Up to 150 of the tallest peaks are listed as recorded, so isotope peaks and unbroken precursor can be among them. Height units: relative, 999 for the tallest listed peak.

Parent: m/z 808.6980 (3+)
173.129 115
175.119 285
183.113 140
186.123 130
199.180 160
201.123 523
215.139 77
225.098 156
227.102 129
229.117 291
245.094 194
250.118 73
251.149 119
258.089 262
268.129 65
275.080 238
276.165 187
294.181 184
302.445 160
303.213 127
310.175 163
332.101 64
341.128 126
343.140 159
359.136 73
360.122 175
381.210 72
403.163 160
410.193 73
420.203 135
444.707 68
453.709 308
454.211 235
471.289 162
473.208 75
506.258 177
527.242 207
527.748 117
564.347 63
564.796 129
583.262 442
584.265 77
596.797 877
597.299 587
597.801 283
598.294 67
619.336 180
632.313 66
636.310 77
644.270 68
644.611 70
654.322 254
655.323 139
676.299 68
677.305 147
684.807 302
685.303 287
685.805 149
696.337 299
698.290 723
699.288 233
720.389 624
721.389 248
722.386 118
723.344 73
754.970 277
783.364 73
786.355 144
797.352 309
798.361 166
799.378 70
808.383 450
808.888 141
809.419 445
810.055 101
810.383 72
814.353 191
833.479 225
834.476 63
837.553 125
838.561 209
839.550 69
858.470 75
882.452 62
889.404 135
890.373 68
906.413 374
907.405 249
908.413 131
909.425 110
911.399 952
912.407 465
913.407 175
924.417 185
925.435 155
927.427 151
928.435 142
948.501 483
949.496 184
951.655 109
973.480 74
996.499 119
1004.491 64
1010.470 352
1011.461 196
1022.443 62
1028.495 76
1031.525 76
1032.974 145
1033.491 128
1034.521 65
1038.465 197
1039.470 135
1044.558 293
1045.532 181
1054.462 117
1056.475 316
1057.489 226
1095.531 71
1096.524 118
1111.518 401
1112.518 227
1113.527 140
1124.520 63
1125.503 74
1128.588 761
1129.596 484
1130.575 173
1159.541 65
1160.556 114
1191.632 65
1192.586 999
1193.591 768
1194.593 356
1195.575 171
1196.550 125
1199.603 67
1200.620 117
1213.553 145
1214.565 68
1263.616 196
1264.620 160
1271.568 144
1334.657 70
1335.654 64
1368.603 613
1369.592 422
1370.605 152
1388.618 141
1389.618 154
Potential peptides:
1) WSSPPVC(cam)LEPC(cam)TVNVDYMNR: confident, 99%
PTMs: carbamidomethylation on C7 and carbamidomethylation on C11 | Molecular formula: C104H158N28O33S3 | Mass error: +0.6 ppm | Cleavages seen: 13 of 19 | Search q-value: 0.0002 | Source protein: Coagulation factor XIII B chain (F13B, P05160) | Position in protein: 444-463 | Species: Homo sapiens | Measured neutral mass: 2423.072 Da | Order not fixed by the main ion series: W1-V6, M18-N19
Annotation: 175.119 is y1; 294.181 is internal-PPV; 341.128 is internal-PC(cam)T-18; 343.140 is b3-18; 359.136 is internal-PC(cam)T; 381.210 is internal-SPPV; 403.163 is internal-C(cam)LE; 420.203 is y3; 454.211 is internal-PPVC(cam); 583.262 is y4; 584.265 is y4 M+1; 636.310 is b6-18; 654.322 is b6; 655.323 is b6 M+1; 676.299 is y11-17^2; 684.807 is y11^2; 685.303 is y11^2 M+1; 685.805 is y11^2 M+2; 696.337 is internal-PPVC(cam)LE; 698.290 is y5; 699.288 is y5 M+1; 786.355 is a7; 797.352 is y6; 798.361 is y6 M+1; 814.353 is b7; 911.399 is y7; 912.407 is y7 M+1; 913.407 is y7 M+2; 927.427 is b8; 928.435 is b8 M+1; 1010.470 is y8; 1038.465 is b9-18; 1039.470 is b9-18 M+1; 1056.475 is b9; 1111.518 is y9; 1112.518 is y9 M+1; 1113.527 is y9 M+2; 1271.568 is y10; 1368.603 is y11

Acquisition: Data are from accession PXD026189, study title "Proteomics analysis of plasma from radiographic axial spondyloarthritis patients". Sampled organism(s): Homo sapiens. The sample: material: depleted plasma; time: baseline; treatment: none (pre-treatment); clinical group: axial spondyloarthritis, responder. Enzyme: trypsin. The instrument in this experiment was Q Exactive HF.